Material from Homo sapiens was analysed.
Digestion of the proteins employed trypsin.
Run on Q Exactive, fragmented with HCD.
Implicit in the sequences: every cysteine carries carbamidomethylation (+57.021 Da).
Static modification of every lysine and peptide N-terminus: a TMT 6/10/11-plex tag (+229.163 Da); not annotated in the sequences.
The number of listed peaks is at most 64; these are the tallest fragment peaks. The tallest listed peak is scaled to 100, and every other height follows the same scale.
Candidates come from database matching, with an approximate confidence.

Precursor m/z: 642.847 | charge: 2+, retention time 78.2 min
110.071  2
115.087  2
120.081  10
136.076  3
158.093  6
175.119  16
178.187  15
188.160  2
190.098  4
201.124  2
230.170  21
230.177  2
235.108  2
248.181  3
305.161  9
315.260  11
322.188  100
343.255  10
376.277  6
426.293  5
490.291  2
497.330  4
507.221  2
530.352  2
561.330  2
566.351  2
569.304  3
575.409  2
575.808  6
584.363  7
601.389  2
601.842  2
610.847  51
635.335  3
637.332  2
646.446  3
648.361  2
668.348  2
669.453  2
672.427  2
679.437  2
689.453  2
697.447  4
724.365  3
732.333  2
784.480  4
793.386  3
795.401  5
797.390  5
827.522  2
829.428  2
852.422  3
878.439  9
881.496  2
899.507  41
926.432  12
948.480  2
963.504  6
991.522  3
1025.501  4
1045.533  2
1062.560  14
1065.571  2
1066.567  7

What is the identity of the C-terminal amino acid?
R (arginine).

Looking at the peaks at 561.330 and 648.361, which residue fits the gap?
With a residue mass of 87.032, serine (S) matches the gap of 87.031.

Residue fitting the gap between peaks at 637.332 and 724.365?
The peaks are 87.033 apart, matching serine (S) with residue mass 87.032.

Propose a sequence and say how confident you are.
LM[Oxidation]ASLSDFR (confidence 0.99)

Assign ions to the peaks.
120.08 imm. F, 158.09 y1-NH3, 175.12 y1, 230.17 cleaved tag, 305.16 y2-NH3, 315.26 a1, 322.19 y2, 343.26 b1, 426.29 b2-CH4SO, 490.29 b2, 497.33 b3-CH4SO, 507.22 y4-NH3, 561.33 b3, 584.36 b4-CH4SO, 610.85 precursor-CH4SO++, 637.33 y5, 648.36 b4, 697.45 b5-CH4SO, 724.37 y6, 784.48 b6-CH4SO, 795.40 y7, 878.44 y8-CH4SO, 899.51 b7-CH4SO, 963.50 b7

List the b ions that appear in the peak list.
b1, b2, b3, b4 and b7.

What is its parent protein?
Transforming growth factor beta-1-induced transcript 1 protein (TGFB1I1, O43294), residues 161 to 169.